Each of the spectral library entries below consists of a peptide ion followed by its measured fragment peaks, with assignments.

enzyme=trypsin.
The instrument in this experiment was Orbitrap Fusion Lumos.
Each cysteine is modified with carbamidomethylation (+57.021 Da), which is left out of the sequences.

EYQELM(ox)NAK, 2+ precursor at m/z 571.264
101.0707 38 imm(Q)
102.0550 12 a1
106.1496 9
107.9666 22
110.0707 11
119.2733 9
129.1020 48 y1-H2O
133.5588 9
136.0755 35 imm(Y)
147.1127 13 y1
155.8212 11
157.2820 10
172.8831 31
175.1192 17
187.0706 11
203.1033 15
218.1492 15 y2
241.0812 20
247.1076 100
258.1092 23 int(QE)
265.1183 81 a2
275.1029 32 b2-H2O
292.1279 17 int(YQ)
293.1123 14 b2
325.1493 14
332.1936 27 y3
350.8784 13
403.1617 44 b3-H2O
416.2096 20
479.2273 41 y4
561.7661 23
562.2224 40
562.7161 12
592.3085 46 y5
657.3602 19 y6-CH4SO
721.3549 67 y6
768.3850 21
832.3902 20 y7-NH3
833.3761 17
988.9327 14
Certainty: confident, 99%